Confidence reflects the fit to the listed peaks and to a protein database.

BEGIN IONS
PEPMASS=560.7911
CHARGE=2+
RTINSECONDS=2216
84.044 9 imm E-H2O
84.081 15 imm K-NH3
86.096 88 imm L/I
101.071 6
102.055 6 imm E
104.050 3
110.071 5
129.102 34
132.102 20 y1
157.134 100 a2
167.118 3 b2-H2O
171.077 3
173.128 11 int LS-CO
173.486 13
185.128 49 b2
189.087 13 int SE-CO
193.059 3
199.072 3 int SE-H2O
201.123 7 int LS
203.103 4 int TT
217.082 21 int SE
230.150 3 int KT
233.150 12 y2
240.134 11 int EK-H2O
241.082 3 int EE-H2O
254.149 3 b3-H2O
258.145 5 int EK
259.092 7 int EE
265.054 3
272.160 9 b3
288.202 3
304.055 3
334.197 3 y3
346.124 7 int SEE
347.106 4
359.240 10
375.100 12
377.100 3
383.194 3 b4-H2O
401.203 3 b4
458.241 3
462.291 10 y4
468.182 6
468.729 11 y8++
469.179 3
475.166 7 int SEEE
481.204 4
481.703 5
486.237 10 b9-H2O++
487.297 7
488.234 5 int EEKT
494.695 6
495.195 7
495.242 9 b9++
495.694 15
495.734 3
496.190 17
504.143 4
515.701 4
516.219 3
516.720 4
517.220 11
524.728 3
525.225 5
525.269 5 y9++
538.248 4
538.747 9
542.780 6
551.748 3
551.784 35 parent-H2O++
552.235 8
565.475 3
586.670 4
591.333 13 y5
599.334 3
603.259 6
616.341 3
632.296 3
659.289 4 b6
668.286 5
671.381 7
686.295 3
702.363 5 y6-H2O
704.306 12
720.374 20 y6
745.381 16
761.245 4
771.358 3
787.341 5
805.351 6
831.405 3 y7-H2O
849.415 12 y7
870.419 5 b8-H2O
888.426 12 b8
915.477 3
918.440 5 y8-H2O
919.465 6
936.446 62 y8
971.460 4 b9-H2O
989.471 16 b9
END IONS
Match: ALSEEEKTTL [99%]
Mods: none
Formula: C47H81N11O20
Calculated monoisotopic mass: 1119.5659 Da
Explained intensity: 67%

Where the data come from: The sample material stems from Homo sapiens. Sample details: run type: fraction series; strain: SK-N-MC expressing HLA-A*02:01; material: cells; health: Ewing sarcoma; treatment: interferon gamma; dose: 100 IU/mL; time: 24 h; extract: HLA class I peptides (bb7.2 immunoprecipitation); fraction: 3. These peptides were analyzed without prior protease digestion. Instrument: Orbitrap Fusion, HCD.